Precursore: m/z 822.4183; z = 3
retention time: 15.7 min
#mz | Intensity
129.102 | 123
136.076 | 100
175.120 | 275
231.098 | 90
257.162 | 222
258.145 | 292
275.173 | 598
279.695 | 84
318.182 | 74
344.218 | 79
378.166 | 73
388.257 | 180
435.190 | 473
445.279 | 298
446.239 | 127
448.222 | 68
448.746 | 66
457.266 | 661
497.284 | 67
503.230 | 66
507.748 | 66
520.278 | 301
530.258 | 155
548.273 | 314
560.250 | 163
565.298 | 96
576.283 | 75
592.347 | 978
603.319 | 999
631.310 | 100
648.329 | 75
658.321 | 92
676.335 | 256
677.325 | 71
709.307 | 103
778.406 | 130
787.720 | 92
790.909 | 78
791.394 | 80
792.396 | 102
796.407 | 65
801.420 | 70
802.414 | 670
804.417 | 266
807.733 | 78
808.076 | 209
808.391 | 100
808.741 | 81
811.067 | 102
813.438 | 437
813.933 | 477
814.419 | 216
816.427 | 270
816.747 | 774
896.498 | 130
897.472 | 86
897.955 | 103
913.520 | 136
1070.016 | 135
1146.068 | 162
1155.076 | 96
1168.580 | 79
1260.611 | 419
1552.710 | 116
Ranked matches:
- LGRSEEGTTTLDYEPEEVKRR	90%
Molecular formula: C103H169N31O39
Theoretical neutral mass: 2464.2194 Da
Explained intensity: 30%
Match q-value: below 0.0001
Species: Nitratidesulfovibrio vulgaris
Order not fixed by the main ion series: L1-R3, S4-D12, Y13-E14, P15-E16, V18-R20
Fragment assignments: 136.08 -> immonium Y; 175.12 -> y1; 279.70 -> y4²⁺; 344.22 -> y5²⁺; 457.27 -> y7²⁺; 507.75 -> b10-H2O²⁺; 603.32 -> y9²⁺; 816.75 -> precursor-NH3³⁺; 896.50 -> y7-NH3; 913.52 -> y7; 1070.02 -> y18²⁺; 1146.07 -> b20²⁺; 1260.61 -> b12; 1552.71 -> b14

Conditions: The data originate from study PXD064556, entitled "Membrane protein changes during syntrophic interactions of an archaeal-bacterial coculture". Species listed for the study: Nitratidesulfovibrio vulgaris str. Hildenborough and Methanococcus maripaludis S2. Sample conditions: material: whole cells; medium: CCMA medium, anaerobic, 37 °C; time: stationary phase. Enzyme: trypsin. Acquired on Orbitrap Exploris 480 with HCD.